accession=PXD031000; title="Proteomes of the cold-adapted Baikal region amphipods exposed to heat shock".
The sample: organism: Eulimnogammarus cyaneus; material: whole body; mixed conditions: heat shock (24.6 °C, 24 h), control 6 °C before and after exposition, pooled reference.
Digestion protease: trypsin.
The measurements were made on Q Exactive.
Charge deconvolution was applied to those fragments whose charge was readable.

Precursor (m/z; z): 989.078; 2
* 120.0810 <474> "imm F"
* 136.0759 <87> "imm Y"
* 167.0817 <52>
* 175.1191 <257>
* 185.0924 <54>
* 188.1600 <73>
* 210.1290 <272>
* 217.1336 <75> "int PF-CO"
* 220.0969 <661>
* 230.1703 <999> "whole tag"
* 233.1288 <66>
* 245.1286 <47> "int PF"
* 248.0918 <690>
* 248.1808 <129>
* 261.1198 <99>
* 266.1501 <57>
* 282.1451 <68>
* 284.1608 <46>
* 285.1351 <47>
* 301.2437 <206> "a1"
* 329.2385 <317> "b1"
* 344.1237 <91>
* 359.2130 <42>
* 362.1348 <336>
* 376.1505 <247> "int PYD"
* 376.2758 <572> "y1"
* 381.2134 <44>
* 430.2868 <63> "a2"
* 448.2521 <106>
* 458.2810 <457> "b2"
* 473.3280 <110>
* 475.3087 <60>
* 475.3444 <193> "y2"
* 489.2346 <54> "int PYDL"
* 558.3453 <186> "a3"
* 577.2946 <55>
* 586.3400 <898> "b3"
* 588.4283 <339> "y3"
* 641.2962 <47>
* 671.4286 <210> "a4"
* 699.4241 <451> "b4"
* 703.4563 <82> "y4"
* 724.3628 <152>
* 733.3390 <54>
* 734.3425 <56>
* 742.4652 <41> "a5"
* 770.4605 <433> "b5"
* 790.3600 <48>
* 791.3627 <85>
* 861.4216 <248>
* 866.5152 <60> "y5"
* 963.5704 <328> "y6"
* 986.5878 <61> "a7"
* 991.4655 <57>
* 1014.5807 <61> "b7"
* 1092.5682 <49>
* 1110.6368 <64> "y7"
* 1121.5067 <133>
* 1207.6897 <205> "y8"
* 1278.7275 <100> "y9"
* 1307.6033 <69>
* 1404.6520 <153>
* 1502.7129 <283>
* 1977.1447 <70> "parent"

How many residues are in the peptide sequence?
Its length is 13 residues.

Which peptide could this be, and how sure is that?
* (tmt)-VEQIAPFPYDLVK(tmt) (99%)

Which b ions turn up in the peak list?
b1, b2, b3, b4, b5 and b7.

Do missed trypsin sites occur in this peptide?
No, none.

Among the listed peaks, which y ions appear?
y1, y2, y3, y4, y5, y6, y7, y8 and y9.

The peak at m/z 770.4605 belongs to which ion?
The signal at m/z 770.4605 is annotated b5: the first 5 residues (VEQIA), charge 1+.